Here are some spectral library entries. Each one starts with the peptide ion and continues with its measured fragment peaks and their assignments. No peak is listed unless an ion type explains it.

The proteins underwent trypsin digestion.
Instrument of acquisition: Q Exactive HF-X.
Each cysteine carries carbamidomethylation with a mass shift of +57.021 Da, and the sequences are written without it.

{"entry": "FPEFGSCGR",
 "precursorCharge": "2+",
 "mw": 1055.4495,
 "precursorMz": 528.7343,
 "productMz": [102.055, 120.081, 158.092, 175.119, 199.108, 217.133, 227.103, 231.097, 232.140, 245.128, 374.171, 392.170, 446.193, 455.198, 479.202, 536.224, 683.293, 794.324, 812.335, 909.388],
 "intensity": [172, 762, 50, 221, 340, 219, 424, 56, 42, 141, 123, 52, 51, 345, 69, 494, 1000, 131, 809, 211],
 "assignment": ["immonium E", "immonium F", "y1-NH3", "y1", "int. PE-CO", "a2", "int. PE", "y4-H2O²⁺", "y2", "b2", "b3", "y3", "y8-H2O²⁺", "y8²⁺", "y4", "y5", "y6", "y7-H2O", "y7", "y8"]}
Match confidence: 99%